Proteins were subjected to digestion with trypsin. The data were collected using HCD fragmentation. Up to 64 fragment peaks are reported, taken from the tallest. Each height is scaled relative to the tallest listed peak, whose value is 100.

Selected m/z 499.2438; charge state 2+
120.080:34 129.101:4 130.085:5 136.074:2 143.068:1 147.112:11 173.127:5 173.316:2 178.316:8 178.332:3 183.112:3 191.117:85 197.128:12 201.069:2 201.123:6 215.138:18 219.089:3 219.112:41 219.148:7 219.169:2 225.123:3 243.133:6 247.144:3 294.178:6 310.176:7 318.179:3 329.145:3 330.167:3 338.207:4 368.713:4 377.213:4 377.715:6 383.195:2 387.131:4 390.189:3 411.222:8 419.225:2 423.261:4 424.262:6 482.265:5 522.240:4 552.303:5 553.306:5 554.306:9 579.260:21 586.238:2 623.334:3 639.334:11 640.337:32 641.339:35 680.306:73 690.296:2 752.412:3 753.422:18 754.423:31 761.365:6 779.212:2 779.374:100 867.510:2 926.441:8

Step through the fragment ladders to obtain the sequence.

The precursor sits at m/z 499.2438 with charge 2+, so the neutral mass is 996.473 Da.

Stepping through the y ions from the C-terminus, beginning from water plus a proton (19.018):
y1 147.112: +128.094 = K
y2 294.178: +147.066 = F
y3 522.240: +228.062 = C(+125.05)
y4 579.260: +57.020 = G
y5 680.306: +101.046 = T
y6 779.374: +99.068 = V
y7 926.441: +147.067 = F
What is left from the last y ion to MH+: 71.04 = A

b ions in order from the N-terminus, measured from a proton (1.007):
b2 219.112: +218.105 = a gap, perhaps A + F
b3 318.179: +99.067 = V
b4 419.225: +101.046 = T

The matching sequence is AFVTGC[+125.0477]FK, which has a calculated mass of 996.474 Da.

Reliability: 0.99
Assigned peaks:
| m/z | ion |
|---|---|
| 120.080 | Imm-F |
| 129.101 | y1-H2O |
| 130.085 | y1-NH3 |
| 147.112 | y1 |
| 173.127 | int(VT-CO) |
| 183.112 | int(VT-H2O) |
| 191.117 | a2 |
| 201.123 | int(VT) |
| 219.112 | b2 |
| 219.148 | int(FV-CO) |
| 247.144 | int(FV) |
| 294.178 | y2 |
| 318.179 | b3 |
| 387.131 | int(TGC[+125.0477]) |
| 390.189 | y6(2+) |
| 419.225 | b4 |
| 522.240 | y3 |
| 579.260 | y4 |
| 680.306 | y5 |
| 761.365 | y6-H2O |
| 779.374 | y6 |
| 926.441 | y7 |
Looks chimeric with: ELLSELYK, charge 2, m/z 497.78; its peaks: b2 243.133, y2 310.176, y3 423.261, y4 552.303, y5 639.334, y6 752.412